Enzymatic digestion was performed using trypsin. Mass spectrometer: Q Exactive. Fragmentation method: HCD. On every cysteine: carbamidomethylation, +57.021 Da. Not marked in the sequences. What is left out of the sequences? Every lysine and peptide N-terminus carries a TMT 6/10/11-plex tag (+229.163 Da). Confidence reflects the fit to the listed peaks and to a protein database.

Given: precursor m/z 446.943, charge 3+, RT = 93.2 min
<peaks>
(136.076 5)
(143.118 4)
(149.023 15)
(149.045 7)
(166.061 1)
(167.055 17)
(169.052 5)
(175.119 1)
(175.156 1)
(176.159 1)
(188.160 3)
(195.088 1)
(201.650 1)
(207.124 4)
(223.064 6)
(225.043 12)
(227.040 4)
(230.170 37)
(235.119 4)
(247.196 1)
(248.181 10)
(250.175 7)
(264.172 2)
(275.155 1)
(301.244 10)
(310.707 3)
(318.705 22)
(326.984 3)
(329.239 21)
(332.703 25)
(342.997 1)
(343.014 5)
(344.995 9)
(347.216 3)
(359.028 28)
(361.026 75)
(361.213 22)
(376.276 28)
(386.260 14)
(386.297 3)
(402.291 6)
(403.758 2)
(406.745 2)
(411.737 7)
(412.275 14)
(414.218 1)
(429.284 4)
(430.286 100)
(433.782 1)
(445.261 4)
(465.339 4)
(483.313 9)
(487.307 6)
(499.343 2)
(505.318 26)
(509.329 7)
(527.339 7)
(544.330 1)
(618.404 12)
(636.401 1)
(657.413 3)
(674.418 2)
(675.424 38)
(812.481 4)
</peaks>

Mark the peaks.
376.276 is y1+ | 505.318 is y2+ | 618.404 is y3+ | 675.424 is y4+ | 812.481 is y5+ | 406.745 is y5++ | 329.239 is b1+ | 430.286 is b2+ | 527.339 is b3+ | 332.703 is b4++ | 361.213 is b5++ | 487.307 is y2-H2O+ | 657.413 is y4-H2O+ | 412.275 is b2-H2O+ | 509.329 is b3-H2O+ | 301.244 is a1+ | 402.291 is a2+ | 499.343 is a3+ | 195.088 is internal HG | 207.124 is internal PH-CO | 235.119 is internal PH | 230.170 is cleaved tag

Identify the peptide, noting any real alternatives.
VTPHGLEK, 99%

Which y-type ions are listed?
y1, y2, y3, y4 and y5.

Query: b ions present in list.
b1, b2, b3, b4 and b5.